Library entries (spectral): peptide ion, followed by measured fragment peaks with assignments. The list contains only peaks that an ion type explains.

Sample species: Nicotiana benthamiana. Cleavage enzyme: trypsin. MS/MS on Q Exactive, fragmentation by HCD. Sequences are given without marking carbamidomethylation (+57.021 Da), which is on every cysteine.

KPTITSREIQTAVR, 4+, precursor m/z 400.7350
```
158.0919:14 "y1-NH3"
171.1125:24 "int. AV"
173.0916:8 "int. TA"
175.1187:92 "y1"
181.0965:7 "int. PT-H2O"
187.1437:22 "int. TI-CO"
199.1076:17 "int. PT"
209.1275:16 "b2-NH3"
215.1381:9 "int. TI"
226.1543:45 "b2"
257.1596:18 "y2-NH3"
274.1866:75 "y2"
327.2019:25 "b3"
328.1987:9 "y3-NH3"
345.2237:68 "y3"
428.2615:10 "y4-H2O"
440.2874:24 "b4"
446.2716:100 "y4"
448.2516:10 "b8-H2O²⁺"
448.7460:15 "b8-NH3²⁺"
457.2585:42 "b8²⁺"
504.7925:6 "b9-H2O²⁺"
505.2858:7 "b9-NH3²⁺"
513.8000:48 "b9²⁺"
521.2957:10 "y9-H2O²⁺"
521.7870:28 "y9-NH3²⁺"
530.2978:16 "y9²⁺"
556.3191:7 "y5-H2O"
557.3038:19 "y5-NH3"
569.3158:10 "b10-NH3²⁺"
571.8159:25 "y10-H2O²⁺"
572.3116:43 "y10-NH3²⁺"
577.8272:18 "b10²⁺"
580.8228:19 "y10²⁺"
619.3488:7 "b11-H2O²⁺"
656.3712:10 "int. PTITSR"
678.8818:40 "y12-H2O²⁺"
913.5131:7 "b8"
```
Probability: 99%

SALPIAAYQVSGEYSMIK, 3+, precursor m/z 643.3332
```
159.0763:35 "b2"
260.1964:13 "y2"
272.1596:17 "b3"
282.1799:32 "int. ALP"
353.2172:24 "int. PIAA"
363.1659:5 "int. AYQ"
369.2115:6 "b4"
391.2357:12 "y3"
434.2047:8 "int. AAYQ"
437.1643:5 "int. SGEY"
478.2696:17 "y4"
482.2972:6 "b5"
516.2809:15 "int. PIAAY"
553.3322:7 "b6"
606.3597:6 "b7-H2O"
624.3744:17 "b7"
641.3306:25 "y5"
770.3755:11 "y6"
787.4298:7 "b8"
827.3925:47 "y7"
828.9224:5 "y15²⁺"
896.4193:8 "y8-H2O"
914.4248:100 "y8"
1013.4940:50 "y9"
1124.5356:13 "y10-NH3"
1141.5575:13 "y10"
1304.6227:16 "y11"
1375.6582:9 "y12"
1446.6825:16 "y13"
```
Probability: 99%